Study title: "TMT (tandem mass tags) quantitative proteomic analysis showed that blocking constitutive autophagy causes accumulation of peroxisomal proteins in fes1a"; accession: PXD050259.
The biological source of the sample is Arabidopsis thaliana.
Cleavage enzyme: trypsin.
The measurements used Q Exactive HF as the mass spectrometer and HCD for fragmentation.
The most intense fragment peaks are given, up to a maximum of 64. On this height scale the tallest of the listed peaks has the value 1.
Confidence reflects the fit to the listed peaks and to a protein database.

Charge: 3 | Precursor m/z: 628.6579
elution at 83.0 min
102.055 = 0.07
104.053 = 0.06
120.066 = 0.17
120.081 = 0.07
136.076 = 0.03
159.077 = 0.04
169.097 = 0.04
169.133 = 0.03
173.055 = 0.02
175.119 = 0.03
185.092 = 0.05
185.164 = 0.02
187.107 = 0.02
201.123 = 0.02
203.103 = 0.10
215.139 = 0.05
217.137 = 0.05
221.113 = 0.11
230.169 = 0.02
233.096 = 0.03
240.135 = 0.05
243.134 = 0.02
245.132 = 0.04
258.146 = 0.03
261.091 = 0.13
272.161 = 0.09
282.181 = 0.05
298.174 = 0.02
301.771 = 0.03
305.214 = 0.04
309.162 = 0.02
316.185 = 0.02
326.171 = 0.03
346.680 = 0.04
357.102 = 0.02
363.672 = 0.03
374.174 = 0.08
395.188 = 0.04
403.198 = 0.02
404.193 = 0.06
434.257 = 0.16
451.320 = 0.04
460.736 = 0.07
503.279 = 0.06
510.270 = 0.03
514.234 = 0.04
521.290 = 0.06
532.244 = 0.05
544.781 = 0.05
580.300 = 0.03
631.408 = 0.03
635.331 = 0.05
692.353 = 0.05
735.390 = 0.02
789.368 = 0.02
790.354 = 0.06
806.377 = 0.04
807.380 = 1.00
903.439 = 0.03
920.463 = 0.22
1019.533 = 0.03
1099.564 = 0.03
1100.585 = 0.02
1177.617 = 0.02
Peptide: (tmtpro)-ESNGDIVSAIMELTT, near certain, 99%
Theoretical neutral mass: 1882.9518 Da
Precursor error: +0.0 ppm
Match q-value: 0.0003
Residues the ladder does not order: S8-L13
Fragment matches:
mz,ion
102.055,y1-H2O
104.053,M immonium
120.066,y1
159.077,internal-SA
169.097,internal-VS-H2O
173.055,internal-GD
187.107,internal-VS
203.103,y2-H2O
215.139,internal-LT
217.137,internal-IM-CO
221.113,y2
233.096,internal-ME-CO
240.135,internal-VSA-H2O
243.134,internal-EL
245.132,internal-IM
258.146,internal-VSA
261.091,internal-ME
272.161,internal-SAI
305.214,whole tag
316.185,y3-H2O
374.174,internal-IME
403.198,internal-SAIM
434.257,b1
503.279,b2-H2O
521.290,b2
635.331,b3
692.353,b4
789.368,b5-H2O
790.354,b5-NH3
807.380,b5
903.439,b6-NH3
920.463,b6
1019.533,b7